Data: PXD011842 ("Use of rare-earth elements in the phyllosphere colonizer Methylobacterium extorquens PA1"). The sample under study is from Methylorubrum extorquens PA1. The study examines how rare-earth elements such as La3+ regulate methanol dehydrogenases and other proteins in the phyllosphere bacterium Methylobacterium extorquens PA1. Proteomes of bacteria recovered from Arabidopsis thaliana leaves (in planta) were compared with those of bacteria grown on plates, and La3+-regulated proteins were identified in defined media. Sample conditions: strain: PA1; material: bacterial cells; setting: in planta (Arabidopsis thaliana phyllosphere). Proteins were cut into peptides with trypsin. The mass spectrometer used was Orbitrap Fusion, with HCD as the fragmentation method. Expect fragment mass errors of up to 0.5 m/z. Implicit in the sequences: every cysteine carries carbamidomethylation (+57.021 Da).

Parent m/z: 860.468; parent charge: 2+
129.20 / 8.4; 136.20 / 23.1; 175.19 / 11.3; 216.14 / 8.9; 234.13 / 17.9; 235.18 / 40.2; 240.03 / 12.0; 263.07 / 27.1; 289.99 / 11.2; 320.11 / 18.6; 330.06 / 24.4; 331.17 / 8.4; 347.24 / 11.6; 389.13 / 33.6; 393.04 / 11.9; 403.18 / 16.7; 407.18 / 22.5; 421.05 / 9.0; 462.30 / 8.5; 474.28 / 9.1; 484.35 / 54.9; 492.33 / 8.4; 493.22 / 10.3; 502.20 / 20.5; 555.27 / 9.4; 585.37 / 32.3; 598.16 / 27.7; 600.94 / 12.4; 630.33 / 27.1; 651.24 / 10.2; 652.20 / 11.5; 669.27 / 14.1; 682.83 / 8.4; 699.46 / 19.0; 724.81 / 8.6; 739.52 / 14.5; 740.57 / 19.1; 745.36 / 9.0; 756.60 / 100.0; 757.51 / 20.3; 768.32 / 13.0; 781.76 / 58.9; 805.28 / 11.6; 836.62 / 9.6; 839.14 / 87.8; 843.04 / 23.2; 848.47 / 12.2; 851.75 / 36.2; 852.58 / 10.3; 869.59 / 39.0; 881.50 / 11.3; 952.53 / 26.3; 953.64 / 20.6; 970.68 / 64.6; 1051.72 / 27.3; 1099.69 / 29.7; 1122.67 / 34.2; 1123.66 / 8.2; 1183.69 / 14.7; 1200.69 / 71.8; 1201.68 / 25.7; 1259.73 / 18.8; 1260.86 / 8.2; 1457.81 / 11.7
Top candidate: VYGSITETIGNTPLVR, secure
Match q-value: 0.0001
Observed mass: 1718.921 Da
Residues whose order the peaks leave open: V1-Y2, P13-V15
Annotated peaks: 136.20: immonium Y; 175.19: y1; 235.18: a2; 263.07: b2; 320.11: b3; 389.13: b4-H2O; 407.18: b4; 484.35: y4; 492.33: a5; 585.37: y5; 600.94: y11^2; 699.46: y6; 739.52: y7-NH3; 756.60: y7; 757.51: y7 13C; 851.75: parent-H2O^2; 869.59: y8; 970.68: y9; 1099.69: y10; 1183.69: y11-NH3; 1200.69: y11; 1201.68: y11 13C; 1457.81: y14